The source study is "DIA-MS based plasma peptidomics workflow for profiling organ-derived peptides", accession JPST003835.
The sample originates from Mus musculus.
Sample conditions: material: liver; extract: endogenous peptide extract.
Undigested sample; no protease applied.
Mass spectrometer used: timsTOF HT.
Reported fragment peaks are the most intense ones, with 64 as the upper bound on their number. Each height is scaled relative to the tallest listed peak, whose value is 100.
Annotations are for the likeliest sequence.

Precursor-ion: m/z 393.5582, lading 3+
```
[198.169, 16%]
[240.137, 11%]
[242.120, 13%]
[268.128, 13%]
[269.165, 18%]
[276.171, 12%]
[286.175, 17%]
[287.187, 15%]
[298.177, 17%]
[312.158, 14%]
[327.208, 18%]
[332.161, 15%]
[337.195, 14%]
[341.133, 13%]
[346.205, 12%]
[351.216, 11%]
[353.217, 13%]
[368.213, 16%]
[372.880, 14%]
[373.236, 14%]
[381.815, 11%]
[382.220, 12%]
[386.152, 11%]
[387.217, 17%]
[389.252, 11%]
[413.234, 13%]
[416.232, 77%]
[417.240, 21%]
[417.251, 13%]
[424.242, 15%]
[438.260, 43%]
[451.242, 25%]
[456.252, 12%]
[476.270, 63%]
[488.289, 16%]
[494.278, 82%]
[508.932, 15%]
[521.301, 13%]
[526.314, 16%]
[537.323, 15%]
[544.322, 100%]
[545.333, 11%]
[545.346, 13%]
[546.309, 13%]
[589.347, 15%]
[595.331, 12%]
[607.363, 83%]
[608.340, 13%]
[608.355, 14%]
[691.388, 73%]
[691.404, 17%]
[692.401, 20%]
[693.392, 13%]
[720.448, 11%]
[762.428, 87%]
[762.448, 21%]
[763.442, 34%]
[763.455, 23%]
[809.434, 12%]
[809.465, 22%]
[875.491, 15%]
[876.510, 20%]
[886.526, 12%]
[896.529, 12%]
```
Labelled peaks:
| m/z | ion |
|---|---|
| 269.165 | y2 |
| 286.175 | internal TLA |
| 346.205 | y5^2 |
| 382.220 | b7^2 |
| 389.252 | internal KFL |
| 416.232 | y3 |
| 417.240 | b4 |
| 438.260 | y7^2 |
| 494.278 | internal AFKF |
| 526.314 | y4-H2O |
| 544.322 | y4 |
| 691.388 | y5 |
| 762.428 | y6 |
| 763.442 | b7 |
Suggested sequence: TTTLAFKFLH
Posterior probability: 99%
PTMs: none
Chemical formula: C57H87N13O14
Theoretical neutral mass: 1177.6495 Da
Precursor error: +2.7 ppm
Explained intensity: 41%
Backbone bonds with an ion: 6 of 9
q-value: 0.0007
Organism: Mus musculus